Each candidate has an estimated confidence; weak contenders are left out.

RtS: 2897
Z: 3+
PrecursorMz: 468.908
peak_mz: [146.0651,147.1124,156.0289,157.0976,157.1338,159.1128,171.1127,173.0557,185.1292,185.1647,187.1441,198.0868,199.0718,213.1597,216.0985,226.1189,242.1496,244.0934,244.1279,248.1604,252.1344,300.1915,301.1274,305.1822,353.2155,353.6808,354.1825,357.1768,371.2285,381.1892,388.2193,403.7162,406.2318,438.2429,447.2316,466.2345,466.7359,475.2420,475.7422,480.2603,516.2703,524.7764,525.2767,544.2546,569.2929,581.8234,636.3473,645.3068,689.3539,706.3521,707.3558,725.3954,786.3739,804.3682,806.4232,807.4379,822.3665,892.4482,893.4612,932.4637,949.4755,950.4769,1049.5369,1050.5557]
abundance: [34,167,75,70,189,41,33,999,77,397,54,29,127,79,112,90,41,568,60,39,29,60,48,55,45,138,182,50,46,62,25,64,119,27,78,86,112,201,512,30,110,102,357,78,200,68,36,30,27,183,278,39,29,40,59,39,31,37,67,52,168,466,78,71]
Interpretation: DGALVGSVHYTGTK
Conf.: firm, 99%
Other contenders: -
Modifications: none
Theoretical neutral mass: 1403.7045 Da
Protein: Secretory-abundant heat soluble protein 2 (SAHS2, J7MAN2)
Annotation: 147.1124 (y1+); 157.0976 (internal-VG); 157.1338 (internal-AL-CO); 173.0557 (b2+); 185.1292 (internal-AL); 185.1647 (internal-LV-CO); 213.1597 (internal-LV); 216.0985 (a3+); 226.1189 (internal-VGS-H2O); 242.1496 (internal-GAL); 244.0934 (b3+); 244.1279 (internal-VGS); 248.1604 (y2+); 301.1274 (internal-HY); 305.1822 (y3+); 353.6808 (y6++); 357.1768 (b4+); 381.1892 (internal-GSVH); 388.2193 (y4-H2O+); 406.2318 (y4+); 466.2345 (y9-H2O++); 475.2420 (y9++); 524.7764 (y10++); 569.2929 (y5+); 636.3473 (y13-H2O++); 706.3521 (y6+); 892.4482 (y8+); 949.4755 (y9+)

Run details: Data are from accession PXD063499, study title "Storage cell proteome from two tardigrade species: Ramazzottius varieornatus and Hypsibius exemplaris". The study's record names Ramazzottius varieornatus and Hypsibius exemplaris. The enzyme used for digestion was trypsin. MS/MS on Orbitrap Exploris 480, fragmentation by HCD.